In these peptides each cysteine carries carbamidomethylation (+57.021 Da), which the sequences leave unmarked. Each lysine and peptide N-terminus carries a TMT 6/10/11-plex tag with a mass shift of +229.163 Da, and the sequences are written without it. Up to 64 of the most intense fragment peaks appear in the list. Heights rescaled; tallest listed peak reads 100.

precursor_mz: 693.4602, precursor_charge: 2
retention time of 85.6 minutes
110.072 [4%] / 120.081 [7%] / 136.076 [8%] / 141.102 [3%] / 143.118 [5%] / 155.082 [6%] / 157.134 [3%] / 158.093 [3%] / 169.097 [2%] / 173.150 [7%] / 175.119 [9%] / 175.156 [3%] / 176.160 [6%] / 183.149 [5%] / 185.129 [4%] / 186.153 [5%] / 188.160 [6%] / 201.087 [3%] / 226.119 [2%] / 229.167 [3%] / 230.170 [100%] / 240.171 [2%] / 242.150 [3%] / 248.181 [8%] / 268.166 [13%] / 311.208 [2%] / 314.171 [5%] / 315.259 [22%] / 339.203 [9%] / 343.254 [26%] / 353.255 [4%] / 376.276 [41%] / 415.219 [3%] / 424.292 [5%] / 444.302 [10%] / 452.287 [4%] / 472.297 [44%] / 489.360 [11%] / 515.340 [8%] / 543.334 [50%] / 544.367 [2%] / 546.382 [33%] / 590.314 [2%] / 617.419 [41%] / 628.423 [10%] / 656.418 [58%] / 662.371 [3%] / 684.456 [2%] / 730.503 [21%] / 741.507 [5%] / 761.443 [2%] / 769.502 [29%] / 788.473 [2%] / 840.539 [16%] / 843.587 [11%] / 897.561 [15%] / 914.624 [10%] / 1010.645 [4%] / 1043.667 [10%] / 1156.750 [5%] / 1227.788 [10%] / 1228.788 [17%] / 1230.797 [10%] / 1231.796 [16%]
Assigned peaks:
m/z 376.276: y_1 +K
m/z 489.360: y_2 +L
m/z 546.382: y_3 +G
m/z 617.419: y_4 +A
m/z 730.503: y_5 +I
m/z 843.587: y_6 +L
m/z 914.624: y_7 +A
m/z 1043.667: y_8 +E
m/z 343.254: b_1 +L
m/z 472.297: b_2 +E
m/z 543.334: b_3 +A
m/z 656.418: b_4 +L
m/z 769.502: b_5 +I
m/z 840.539: b_6 +A
m/z 897.561: b_7 +G
m/z 1010.645: b_8 +L
m/z 315.259: a_1
m/z 444.302: a_2
m/z 515.340: a_3
m/z 628.423: a_4
m/z 741.507: a_5
m/z 684.456: prec-H2O^2
m/z 157.134: int AL-CO
m/z 185.129: int AL
m/z 201.087: int EA
m/z 242.150: int IAG
m/z 314.171: int EAL
m/z 230.170: whole tag
Peptide call: LEALIAGLK
Confidence: 0.99
Modified residues: only the fixed ones | Formula: C59[13C]8H118N12[15N]2O16 | Error: -0.1 ppm | Matched intensity: 75% | Bond coverage: 8 of 8 | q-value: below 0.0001 | Protein match: Glutamine--fructose-6-phosphate aminotransferase [isomerizing] (glmS, Q31QV3) | Protein's organism: Synechococcus elongatus | Observed mass: 1384.906 Da

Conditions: Source species: Synechococcus elongatus PCC 7942 = FACHB-805. Sample conditions: strain: PCC 7942. Proteolysis: trypsin. Which instrument? Q Exactive HF.